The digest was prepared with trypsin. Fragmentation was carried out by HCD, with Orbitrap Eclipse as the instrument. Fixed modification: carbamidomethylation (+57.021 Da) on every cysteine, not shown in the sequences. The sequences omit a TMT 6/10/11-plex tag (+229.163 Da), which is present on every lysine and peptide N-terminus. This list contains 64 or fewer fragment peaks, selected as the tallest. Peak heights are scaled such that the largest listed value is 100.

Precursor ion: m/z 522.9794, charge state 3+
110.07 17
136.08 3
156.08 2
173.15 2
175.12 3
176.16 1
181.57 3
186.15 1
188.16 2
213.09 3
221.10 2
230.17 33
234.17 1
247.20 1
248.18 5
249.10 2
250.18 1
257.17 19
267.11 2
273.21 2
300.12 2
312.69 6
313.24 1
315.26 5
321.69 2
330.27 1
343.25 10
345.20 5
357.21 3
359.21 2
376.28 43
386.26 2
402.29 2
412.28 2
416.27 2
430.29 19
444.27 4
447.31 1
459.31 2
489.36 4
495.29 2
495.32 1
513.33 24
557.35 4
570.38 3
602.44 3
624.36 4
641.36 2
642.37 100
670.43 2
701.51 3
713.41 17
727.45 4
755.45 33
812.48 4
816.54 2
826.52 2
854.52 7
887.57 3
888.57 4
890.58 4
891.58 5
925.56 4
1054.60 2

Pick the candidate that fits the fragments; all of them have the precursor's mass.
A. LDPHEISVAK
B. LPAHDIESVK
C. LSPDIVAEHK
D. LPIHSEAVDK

The answer is C. In terms of matched b and y ions, the counts are 3 for A, 2 for B, 14 for C and 2 for D.

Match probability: 99%
Peak assignments: 110.07 = imm. H, 213.09 = int. PD, 230.17 = cleaved tag, 249.10 = int. EH-H2O, 257.17 = y2++, 267.11 = int. EH, 300.12 = int. SPD, 312.69 = y3-H2O++, 315.26 = a1, 321.69 = y3++, 343.25 = b1, 357.21 = y4++, 376.28 = y1, 402.29 = a2, 412.28 = b2-H2O, 430.29 = b2, 495.32 = y2-H2O, 513.33 = y2, 624.36 = y3-H2O, 642.37 = b4, 713.41 = y4, 727.45 = a5, 755.45 = b5, 812.48 = y5, 826.52 = a6, 854.52 = b6, 925.56 = b7, 1054.60 = b8